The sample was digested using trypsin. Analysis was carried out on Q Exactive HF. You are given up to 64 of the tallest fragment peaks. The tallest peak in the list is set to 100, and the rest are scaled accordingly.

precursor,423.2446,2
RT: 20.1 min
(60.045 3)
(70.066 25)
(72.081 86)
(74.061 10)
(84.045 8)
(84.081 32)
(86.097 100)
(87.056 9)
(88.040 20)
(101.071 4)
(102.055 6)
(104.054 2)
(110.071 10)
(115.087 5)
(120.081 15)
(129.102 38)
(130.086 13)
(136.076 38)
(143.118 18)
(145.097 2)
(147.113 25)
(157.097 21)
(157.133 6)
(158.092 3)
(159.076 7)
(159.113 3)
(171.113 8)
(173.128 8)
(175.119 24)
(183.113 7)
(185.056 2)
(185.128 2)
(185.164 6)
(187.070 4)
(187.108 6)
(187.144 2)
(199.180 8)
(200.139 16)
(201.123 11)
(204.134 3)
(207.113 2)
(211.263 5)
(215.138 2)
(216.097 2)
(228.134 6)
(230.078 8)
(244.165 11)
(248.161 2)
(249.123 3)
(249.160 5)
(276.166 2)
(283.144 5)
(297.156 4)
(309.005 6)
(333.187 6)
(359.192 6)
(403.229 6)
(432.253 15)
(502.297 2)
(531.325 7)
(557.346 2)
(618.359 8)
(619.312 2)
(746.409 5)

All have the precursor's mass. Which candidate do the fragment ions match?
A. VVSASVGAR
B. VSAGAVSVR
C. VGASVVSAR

Answer: C
A count of matched b and y ions gives 2 for A, 4 for B and 8 for C.

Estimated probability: 99%
Fragment matches:
- 72.081: Imm-V
- 129.102: a2
- 175.119: y1
- 157.097: b2
- 200.139: a3
- 432.253: y4
- 618.359: y6
- 531.325: y5
- 333.187: y3
- 228.134: b3
- 746.409: y8
- 297.156: b4-H2O
- 158.092: y1-NH3
- 60.045: Imm-S
- 216.097: GAS internal